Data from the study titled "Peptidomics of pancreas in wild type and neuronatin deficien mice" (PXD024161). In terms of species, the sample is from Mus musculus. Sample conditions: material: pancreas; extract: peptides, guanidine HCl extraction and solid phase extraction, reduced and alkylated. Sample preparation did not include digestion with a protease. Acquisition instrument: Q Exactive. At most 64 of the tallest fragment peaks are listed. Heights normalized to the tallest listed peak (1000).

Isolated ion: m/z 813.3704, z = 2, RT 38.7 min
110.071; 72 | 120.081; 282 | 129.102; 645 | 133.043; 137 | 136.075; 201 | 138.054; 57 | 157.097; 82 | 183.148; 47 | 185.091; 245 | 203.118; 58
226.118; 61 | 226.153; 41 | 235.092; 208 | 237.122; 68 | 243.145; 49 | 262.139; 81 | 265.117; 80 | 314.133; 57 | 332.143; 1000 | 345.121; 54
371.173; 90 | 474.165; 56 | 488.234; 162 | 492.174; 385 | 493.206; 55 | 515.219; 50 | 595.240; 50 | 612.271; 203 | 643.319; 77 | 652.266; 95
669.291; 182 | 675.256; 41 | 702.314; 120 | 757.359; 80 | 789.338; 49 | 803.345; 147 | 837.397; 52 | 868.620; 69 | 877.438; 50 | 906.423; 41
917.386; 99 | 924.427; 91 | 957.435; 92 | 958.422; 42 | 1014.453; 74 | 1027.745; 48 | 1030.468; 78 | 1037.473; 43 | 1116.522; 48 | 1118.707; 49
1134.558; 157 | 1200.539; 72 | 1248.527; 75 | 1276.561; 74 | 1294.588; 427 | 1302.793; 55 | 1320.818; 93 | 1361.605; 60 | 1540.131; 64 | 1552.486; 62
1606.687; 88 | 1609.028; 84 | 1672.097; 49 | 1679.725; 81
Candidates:
1. YTLNKGC(+57.02)SPIC(+57.02)PSE, probability 99%
Matched intensity: 50% | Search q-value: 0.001 | From protein: Lymphocyte antigen 6E (Ly6e, Q64253) | Residues: 70-83 | Species: Mus musculus
Matched peaks: 235.092: y2 +SE, 332.143: y3 +P, 492.174: y4 +C(+57.02), 702.314: y6 +PI, 789.338: y7 +S, 1248.527: y11, 1361.605: y12 +L, 265.117: b2 +YT, 837.397: b7, 924.427: b8 +S, 1134.558: b10 +PI, 1294.588: b11 +C(+57.02), 314.133: y3-H2O, 474.165: y4-H2O, 906.423: b8-H2O, 1276.561: b11-H2O, 237.122: a2, 157.097: internal SP-CO, 185.091: internal SP, 243.145: internal NK, 345.121: internal C(+57.02)SP, 371.173: internal PIC(+57.02), 133.043: immonium C(cam), 136.075: immonium Y